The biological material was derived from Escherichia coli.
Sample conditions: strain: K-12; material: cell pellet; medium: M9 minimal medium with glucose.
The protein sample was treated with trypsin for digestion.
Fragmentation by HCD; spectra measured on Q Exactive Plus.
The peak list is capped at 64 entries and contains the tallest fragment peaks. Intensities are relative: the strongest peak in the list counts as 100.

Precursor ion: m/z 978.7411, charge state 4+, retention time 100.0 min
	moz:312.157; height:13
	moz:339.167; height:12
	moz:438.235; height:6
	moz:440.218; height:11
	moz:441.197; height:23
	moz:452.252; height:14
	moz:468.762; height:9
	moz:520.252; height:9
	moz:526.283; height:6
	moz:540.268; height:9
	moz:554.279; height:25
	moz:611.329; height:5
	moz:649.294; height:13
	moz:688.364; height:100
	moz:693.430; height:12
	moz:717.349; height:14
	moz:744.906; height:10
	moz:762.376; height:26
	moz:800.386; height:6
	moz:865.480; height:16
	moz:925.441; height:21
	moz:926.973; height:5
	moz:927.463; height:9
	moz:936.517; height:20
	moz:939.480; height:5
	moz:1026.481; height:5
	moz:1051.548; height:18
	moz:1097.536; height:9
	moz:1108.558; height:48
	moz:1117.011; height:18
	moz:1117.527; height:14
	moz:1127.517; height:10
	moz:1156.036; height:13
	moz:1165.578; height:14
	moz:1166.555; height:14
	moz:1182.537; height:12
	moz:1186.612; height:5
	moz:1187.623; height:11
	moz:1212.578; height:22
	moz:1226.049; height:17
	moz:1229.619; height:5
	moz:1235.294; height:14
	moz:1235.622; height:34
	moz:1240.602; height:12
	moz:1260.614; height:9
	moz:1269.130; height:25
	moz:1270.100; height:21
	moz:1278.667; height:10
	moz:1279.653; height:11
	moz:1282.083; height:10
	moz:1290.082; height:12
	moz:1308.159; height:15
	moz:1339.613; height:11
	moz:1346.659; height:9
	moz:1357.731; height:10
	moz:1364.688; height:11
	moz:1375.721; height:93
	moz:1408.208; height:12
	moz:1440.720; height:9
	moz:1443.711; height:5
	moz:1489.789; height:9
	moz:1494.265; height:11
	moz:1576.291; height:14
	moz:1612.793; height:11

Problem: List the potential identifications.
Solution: AHPDVELYTASIDQGLNEHGYIIPGLGDAGDKIFGTK
Posterior probability: 99%

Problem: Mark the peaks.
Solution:
452.252: y4
693.430: y6
865.480: y8
936.517: y9
468.762: y9²⁺
1051.548: y10
526.283: y10²⁺
1108.558: y11
611.329: y12²⁺
1278.667: y13
1375.721: y14
688.364: y14²⁺
744.906: y15²⁺
1186.612: y23²⁺
1308.159: y25²⁺
1364.688: y26²⁺
1408.208: y27²⁺
1494.265: y29²⁺
1235.294: y35³⁺
520.252: b5
649.294: b6
762.376: b7
925.441: b8
1026.481: b9
1097.536: b10
1156.036: b21²⁺
1212.578: b22²⁺
1269.130: b23²⁺
1357.731: y14-H2O
540.268: b10-H2O²⁺
1166.555: b11-H2O
1260.614: b23-NH3²⁺
312.157: int. PDV
440.218: int. PGLGD
441.197: int. PDVE
554.279: int. PDVEL
717.349: int. PDVELY
1235.622: y35³⁺+i

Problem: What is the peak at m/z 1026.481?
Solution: The ion observed at m/z 1026.481 is b9. It represents the first 9 residues (AHPDVELYT), charge 1+.

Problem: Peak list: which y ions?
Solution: y4, y6, y8, y9, y10, y11, y12, y13, y14, y15, y23, y25, y26, y27, y29 and y35.

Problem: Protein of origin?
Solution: Uracil phosphoribosyltransferase (upp, P0A8F2), residues 172 to 208.

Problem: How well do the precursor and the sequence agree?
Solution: The error is -0.6 ppm, given a calculated m/z of 978.7417.